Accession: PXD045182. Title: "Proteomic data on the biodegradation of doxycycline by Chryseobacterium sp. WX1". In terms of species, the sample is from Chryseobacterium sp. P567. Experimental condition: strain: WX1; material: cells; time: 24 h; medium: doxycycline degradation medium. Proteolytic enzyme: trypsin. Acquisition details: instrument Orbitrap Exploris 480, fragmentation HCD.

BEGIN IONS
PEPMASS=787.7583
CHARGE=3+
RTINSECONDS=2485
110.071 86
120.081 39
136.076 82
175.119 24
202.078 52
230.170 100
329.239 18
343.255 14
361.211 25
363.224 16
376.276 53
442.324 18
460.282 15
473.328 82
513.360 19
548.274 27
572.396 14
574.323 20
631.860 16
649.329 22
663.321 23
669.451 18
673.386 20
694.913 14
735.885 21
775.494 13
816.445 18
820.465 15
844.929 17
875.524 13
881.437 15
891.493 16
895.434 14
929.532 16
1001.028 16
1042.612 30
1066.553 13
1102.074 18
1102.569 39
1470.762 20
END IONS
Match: (tmt)-MVNVFAPGEEIYSTVPK(tmt) with a sodium ion in place of a proton (+21.982 Da); the site is not settled (90%)
Precursor neutral mass: 2360.253 Da
Fragment ions:
120.081: imm. F
136.076: imm. Y
230.170: cleaved tag
361.211: b1
376.276: y1
460.282: b2
473.328: y2
572.396: y3
574.323: b3
673.386: b4
735.885: y11^2+
820.465: b5
891.493: b6
1001.028: y16^2+
1470.762: y11